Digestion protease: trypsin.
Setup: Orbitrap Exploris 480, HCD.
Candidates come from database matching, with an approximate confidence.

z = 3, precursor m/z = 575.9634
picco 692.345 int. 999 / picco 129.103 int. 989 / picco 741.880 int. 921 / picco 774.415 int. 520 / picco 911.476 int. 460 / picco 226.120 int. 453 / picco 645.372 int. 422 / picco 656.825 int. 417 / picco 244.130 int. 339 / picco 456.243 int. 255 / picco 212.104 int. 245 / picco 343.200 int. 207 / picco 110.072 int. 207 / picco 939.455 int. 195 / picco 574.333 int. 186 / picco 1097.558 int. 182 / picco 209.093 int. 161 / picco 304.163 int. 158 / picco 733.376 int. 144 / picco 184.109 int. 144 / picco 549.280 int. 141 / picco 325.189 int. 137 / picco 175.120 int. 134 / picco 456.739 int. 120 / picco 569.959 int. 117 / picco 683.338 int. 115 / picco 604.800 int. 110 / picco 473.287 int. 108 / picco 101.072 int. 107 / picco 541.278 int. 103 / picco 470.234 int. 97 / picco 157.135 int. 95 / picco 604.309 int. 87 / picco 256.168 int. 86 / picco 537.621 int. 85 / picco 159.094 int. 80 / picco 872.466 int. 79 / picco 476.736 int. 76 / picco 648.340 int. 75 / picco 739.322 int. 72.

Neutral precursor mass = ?
The calculation (m/z − 1.00728) × 3 returns 1724.868 Da.

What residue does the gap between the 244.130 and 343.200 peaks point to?
They sit 99.070 apart, and that matches valine (V) (residue mass 99.068).

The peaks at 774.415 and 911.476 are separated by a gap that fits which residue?
gap=137.061; residue=histidine (H); residue mass=137.059

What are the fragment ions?
101.072 immonium Q
110.072 immonium H
159.094 immonium W
175.120 y1
226.120 b2-H2O
244.130 b2
325.189 b3-H2O
343.200 b3
456.243 y8²⁺
473.287 y4
476.736 b8²⁺
537.621 y14³⁺
549.280 y9²⁺
569.959 p-H2O³⁺
574.333 y5
604.309 y10-H2O²⁺
604.800 y10-NH3²⁺
645.372 y6
656.825 y11²⁺
683.338 y12-H2O²⁺
692.345 y12²⁺
741.880 y13²⁺
774.415 y7
911.476 y8
1097.558 y9

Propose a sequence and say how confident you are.
DKVASQWHEATAQVR
How sure: 0.99